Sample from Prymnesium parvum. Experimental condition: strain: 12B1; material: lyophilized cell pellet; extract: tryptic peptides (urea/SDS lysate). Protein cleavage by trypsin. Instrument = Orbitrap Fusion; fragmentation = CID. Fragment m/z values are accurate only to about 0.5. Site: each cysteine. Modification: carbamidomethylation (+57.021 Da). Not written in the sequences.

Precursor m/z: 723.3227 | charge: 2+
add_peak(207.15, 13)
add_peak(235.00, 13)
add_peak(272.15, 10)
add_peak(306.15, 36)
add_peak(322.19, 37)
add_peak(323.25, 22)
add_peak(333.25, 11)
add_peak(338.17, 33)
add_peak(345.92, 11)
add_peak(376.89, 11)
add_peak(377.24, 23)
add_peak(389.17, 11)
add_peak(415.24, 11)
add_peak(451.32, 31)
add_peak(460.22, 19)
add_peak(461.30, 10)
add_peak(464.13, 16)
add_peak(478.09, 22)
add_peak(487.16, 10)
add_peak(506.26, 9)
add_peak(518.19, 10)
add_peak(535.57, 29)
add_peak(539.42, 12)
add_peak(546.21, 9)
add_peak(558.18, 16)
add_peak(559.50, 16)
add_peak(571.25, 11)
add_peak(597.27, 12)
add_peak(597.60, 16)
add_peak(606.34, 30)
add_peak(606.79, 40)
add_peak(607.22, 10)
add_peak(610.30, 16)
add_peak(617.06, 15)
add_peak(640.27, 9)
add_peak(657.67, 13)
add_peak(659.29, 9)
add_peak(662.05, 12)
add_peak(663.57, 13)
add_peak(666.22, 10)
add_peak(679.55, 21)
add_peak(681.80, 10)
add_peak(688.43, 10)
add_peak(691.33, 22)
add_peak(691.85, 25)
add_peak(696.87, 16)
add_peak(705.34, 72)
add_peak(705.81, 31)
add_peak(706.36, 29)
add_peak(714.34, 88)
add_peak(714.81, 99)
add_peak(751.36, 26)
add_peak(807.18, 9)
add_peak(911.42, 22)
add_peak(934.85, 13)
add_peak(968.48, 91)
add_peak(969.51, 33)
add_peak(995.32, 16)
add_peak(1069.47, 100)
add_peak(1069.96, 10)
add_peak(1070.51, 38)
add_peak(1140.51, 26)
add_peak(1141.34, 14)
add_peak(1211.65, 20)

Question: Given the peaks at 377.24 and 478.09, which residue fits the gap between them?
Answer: That is a gap of 100.85, so it matches threonine (T) (residue mass 101.05).

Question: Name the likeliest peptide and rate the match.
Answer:
1) YAAATGCNGELYR | 0.99

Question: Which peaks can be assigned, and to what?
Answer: 1069.47 = y9; 714.81 = precursor-H2O++; 968.48 = y8; 306.15 = b3; 969.51 = y8 M+1; 338.17 = y2; 451.32 = y3; 606.34 = y11++; 751.36 = y6; 1140.51 = y10; 377.24 = b4; 911.42 = y7; 478.09 = b5; 1211.65 = y11; 460.22 = b5-H2O; 995.32 = b10; 1141.34 = y10 M+1; 235.00 = b2; 207.15 = a2

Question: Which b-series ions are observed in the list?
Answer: b2, b3, b4, b5 and b10.

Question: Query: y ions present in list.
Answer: y2, y3, y6, y7, y8, y9, y10 and y11.

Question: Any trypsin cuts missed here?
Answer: None were missed.